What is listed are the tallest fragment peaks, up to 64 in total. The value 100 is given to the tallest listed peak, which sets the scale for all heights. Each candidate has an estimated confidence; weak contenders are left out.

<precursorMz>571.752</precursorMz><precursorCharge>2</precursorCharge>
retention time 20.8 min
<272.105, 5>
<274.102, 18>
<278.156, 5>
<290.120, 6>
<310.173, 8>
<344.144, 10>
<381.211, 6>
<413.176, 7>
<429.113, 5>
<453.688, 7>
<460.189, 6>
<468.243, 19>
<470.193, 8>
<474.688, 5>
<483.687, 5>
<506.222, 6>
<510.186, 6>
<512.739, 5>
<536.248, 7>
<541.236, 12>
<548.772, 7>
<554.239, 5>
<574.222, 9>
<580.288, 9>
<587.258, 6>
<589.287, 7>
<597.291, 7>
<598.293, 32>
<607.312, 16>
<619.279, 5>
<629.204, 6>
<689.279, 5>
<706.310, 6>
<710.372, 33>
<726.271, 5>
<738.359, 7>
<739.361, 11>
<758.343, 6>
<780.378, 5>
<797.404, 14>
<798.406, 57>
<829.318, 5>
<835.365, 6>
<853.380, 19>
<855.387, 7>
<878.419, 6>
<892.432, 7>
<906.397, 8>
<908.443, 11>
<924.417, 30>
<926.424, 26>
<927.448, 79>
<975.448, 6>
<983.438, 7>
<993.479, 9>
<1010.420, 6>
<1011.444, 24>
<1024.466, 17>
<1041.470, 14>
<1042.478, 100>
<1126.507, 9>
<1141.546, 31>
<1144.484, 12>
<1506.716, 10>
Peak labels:
- 278.16: y(2) +MK
- 607.31: y(5) +ESI
- 738.36: y(6) +M
- 853.38: y(7) +D
- 924.42: y(8) +A
- 1011.44: y(9) +S
- 506.22: y(9)++
- 290.12: b(3) +MSA
- 835.37: y(7)-H2O
- 906.40: y(8)-H2O
- 272.11: b(3)-H2O
Top hit: MSADMESIMK
Estimated confidence: confident, 99%
PTMs: none; Intensity explained: 15%; Backbone bonds with an ion: 6 of 9; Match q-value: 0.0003
Likely also present: VDESIESAYK (2+), giving b(3) 344.14, y(3) 381.21, y(4) 468.24, y(5) 597.29, y(6) 710.37, y(7) 797.40, y(9) 1041.47

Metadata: Derived from Flavobacterium johnsoniae. Cleaved with trypsin. Data were collected on timsTOF Pro.